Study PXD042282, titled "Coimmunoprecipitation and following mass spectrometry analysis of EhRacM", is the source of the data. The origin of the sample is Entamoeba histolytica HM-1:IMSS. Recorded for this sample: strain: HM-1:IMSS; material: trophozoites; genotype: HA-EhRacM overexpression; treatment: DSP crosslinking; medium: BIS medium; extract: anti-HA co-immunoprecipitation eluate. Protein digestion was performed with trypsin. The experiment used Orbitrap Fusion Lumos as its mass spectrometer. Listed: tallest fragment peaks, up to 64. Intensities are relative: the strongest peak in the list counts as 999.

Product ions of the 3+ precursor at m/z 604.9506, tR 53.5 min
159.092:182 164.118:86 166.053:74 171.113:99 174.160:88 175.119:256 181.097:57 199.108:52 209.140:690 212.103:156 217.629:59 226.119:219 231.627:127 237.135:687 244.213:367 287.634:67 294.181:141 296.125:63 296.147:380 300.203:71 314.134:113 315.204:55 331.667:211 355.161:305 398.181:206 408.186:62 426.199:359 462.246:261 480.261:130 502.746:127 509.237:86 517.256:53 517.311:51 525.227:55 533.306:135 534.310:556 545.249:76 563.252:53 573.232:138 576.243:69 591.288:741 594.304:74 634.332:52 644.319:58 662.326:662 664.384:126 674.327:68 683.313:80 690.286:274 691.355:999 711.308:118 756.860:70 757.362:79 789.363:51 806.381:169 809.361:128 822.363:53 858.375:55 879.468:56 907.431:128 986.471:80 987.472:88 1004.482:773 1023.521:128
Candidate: HVPQEAM[Oxidation]PTDPNWFK
Certainty: secure
Modified residues: oxidation on M7 | Elemental formula: C82H117N21O24S | Error: -0.1 ppm | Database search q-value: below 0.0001 | From protein: Uncharacterized protein (EHI_050520, C4LTS5)
Marked peaks: 691.355 [y5], 1004.482 [y8], 591.288 [b5], 209.140 [a2], 237.135 [b2], 662.326 [b6], 296.147 [b5^2], 426.199 [int(PQEA)], 355.161 [int(PQE)], 462.246 [b4], 226.119 [int(PQ)], 331.667 [b6^2], 398.181 [int(PNW)], 159.092 [W immonium], 806.381 [y6], 212.103 [int(PN)], 294.181 [y2], 573.232 [int(PQEAM[Oxidation])], 480.261 [y3], 907.431 [y7], 809.361 [b7], 231.627 [b4^2], 502.746 [y8^2], 711.308 [int(PTDPNW)], 314.134 [int(PTD)], 171.113 [int(PT-CO)], 987.472 [y8-H2O M+1], 986.471 [y8-H2O], 545.249 [int(PNWF)], 594.304 [y4], 674.327 [y5-NH3], 287.634 [b5-NH3^2], 296.125 [int(PTD-H2O)], 644.319 [b6-H2O], 181.097 [int(PT-H2O)], 525.227 [int(PTDPN)], 634.332 [a6], 199.108 [int(PT)], 789.363 [y6-NH3]